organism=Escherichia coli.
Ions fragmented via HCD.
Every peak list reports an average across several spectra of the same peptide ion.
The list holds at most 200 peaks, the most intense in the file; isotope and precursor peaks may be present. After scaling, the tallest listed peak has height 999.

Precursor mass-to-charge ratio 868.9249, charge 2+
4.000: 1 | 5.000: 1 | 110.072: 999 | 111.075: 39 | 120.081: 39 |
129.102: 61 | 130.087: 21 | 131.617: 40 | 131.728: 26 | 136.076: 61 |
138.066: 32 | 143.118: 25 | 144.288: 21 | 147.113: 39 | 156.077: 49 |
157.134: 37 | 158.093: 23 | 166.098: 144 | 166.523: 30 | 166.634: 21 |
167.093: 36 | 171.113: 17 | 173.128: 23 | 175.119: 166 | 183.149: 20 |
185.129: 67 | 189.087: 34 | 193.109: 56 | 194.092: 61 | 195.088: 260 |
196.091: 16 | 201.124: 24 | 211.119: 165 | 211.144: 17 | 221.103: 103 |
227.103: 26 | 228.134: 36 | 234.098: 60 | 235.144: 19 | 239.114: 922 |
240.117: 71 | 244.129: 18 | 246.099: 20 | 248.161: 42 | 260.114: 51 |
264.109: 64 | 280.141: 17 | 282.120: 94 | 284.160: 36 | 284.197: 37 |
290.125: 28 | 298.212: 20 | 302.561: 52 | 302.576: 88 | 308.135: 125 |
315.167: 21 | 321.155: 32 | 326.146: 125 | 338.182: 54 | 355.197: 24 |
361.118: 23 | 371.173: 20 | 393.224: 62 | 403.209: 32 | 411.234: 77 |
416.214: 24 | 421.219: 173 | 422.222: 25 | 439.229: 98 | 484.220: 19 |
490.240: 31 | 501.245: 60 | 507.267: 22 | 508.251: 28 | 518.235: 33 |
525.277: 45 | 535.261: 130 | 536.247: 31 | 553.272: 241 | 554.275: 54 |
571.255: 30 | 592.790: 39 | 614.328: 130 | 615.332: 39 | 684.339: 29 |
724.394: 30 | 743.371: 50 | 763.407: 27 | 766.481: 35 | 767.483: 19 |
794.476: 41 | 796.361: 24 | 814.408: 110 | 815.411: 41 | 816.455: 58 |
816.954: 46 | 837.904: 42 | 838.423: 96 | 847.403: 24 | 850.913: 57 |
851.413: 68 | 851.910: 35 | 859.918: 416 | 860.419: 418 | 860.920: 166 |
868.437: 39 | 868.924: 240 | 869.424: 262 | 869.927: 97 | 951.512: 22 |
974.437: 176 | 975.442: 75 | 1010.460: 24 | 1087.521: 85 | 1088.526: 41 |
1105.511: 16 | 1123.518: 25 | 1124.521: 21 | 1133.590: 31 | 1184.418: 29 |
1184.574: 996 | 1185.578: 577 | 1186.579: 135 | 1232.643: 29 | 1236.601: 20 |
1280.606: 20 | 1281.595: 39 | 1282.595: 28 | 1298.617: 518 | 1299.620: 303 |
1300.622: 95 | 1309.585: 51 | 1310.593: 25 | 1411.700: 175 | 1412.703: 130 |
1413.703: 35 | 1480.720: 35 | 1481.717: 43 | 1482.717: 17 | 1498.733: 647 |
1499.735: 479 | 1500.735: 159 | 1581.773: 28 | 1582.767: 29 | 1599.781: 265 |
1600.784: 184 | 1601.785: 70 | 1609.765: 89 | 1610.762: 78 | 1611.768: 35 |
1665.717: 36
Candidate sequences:
1. HTSINPLC[Carbamidomethyl]AELYYR: confident, 99%
PTMs: carbamidomethylation on C8
Formula: C77H117N21O23S
Intensity explained: 79%
Cleavages seen: 13 of 13
Peak identities: 110.072 immonium H, 111.075 immonium H iso1, 136.076 immonium Y, 158.093 y1-NH3, 173.128 int. SI-CO, 175.119 y1, 183.149 int. PL-CO, 189.087 int. TS, 201.124 int. SI, 211.119 a2, 211.144 int. PL, 221.103 b2-H2O, 228.134 int. IN, 239.114 b2, 240.117 b2 iso1, 308.135 b3-H2O, 315.167 int. SIN, 321.155 y2-NH3, 326.146 b3, 338.182 y2, 361.118 int. C[Carbamidomethyl]AE, 371.173 int. PLC[Carbamidomethyl], 411.234 a4, 416.214 int. TSIN, 421.219 b4-H2O, 422.222 b4-H2O iso1, 439.229 b4, 484.220 y3-NH3, 501.245 y3, 525.277 a5, 535.261 b5-H2O, 536.247 b5-NH3, 553.272 b5, 554.275 b5 iso1, 571.255 int. PLC[Carbamidomethyl]AE, 592.790 y9++, 614.328 y4, 615.332 y4 iso1, 684.339 int. PLC[Carbamidomethyl]AEL, 743.371 y5, 763.407 b7, 814.408 y6, 815.411 y6 iso1, 859.918 precursor-H2O++, 860.419 precursor-H2O++ iso1, 860.920 precursor-H2O++ iso2, 868.924 precursor++, 869.424 precursor++ iso1, 869.927 precursor++ iso2, 974.437 y7, 975.442 y7 iso1, 1087.521 y8, 1088.526 y8 iso1, 1105.511 b10-H2O, 1123.518 b10, 1124.521 b10 iso1, 1184.574 y9, 1185.578 y9 iso1, 1186.579 y9 iso2, 1236.601 b11, 1280.606 y10-H2O, 1281.595 y10-NH3, 1282.595 y10-NH3 iso1, 1298.617 y10, 1299.620 y10 iso1, 1300.622 y10 iso2, 1411.700 y11, 1412.703 y11 iso1, 1413.703 y11 iso2, 1480.720 y12-H2O, 1481.717 y12-NH3, 1482.717 y12-NH3 iso1, 1498.733 y12, 1499.735 y12 iso1, 1500.735 y12 iso2, 1581.773 y13-H2O, 1582.767 y13-H2O iso1, 1599.781 y13, 1600.784 y13 iso1, 1601.785 y13 iso2